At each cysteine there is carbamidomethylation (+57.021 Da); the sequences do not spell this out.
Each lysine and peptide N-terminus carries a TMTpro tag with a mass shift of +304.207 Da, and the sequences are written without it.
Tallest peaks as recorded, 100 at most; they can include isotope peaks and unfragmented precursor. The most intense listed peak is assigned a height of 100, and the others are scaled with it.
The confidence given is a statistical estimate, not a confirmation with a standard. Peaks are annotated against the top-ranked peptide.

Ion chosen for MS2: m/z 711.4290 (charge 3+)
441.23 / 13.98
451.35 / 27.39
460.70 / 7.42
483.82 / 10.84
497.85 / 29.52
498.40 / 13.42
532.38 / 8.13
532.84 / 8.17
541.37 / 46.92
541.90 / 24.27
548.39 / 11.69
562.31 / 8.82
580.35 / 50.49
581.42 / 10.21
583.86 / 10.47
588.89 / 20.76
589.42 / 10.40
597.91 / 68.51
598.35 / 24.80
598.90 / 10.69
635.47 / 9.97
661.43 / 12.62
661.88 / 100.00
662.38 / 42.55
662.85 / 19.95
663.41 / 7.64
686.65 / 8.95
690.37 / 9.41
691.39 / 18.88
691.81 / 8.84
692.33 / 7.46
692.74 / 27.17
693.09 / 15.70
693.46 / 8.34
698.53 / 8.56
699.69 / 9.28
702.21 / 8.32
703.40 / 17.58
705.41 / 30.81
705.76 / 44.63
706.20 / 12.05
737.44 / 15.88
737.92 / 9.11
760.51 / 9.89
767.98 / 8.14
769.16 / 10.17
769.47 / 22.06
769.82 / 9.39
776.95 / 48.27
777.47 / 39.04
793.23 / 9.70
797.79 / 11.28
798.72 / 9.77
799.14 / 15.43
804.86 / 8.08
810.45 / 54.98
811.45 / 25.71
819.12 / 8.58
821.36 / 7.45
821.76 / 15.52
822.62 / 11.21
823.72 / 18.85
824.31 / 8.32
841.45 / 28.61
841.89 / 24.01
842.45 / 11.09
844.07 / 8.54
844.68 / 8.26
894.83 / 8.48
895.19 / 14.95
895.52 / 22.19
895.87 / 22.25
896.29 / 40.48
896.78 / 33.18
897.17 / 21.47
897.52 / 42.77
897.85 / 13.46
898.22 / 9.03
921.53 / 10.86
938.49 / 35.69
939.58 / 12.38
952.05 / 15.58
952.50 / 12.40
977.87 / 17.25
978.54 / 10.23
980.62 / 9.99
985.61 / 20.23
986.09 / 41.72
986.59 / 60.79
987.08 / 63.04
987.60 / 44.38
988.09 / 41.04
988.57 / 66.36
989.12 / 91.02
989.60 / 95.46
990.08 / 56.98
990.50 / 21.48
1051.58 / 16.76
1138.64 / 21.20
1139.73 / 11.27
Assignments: 451.35 -> y1, 580.35 -> y2, 810.45 -> y4, 938.49 -> y5, 1051.58 -> y6, 1138.64 -> y7, 698.53 -> y10++, 737.44 -> b1, 541.37 -> b5++, 597.91 -> b6++, 661.88 -> b7++, 776.95 -> b9++, 841.45 -> b10++, 460.70 -> y5-H2O++, 705.76 -> parent-H2O+++, 581.42 -> y2 13C, 811.45 -> y4 13C, 939.58 -> y5 13C, 1139.73 -> y7 13C
Peptide candidates:
* KGSISIQTEEK	99%
Precursor error: -0.9 ppm
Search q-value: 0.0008
Peptide ends: one end was not made by the enzyme

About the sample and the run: In terms of species, the sample is from Macaca mulatta. The protein sample was treated with trypsin for digestion. Acquisition instrument: Orbitrap Fusion. Fragment m/z values are accurate only to about 0.5.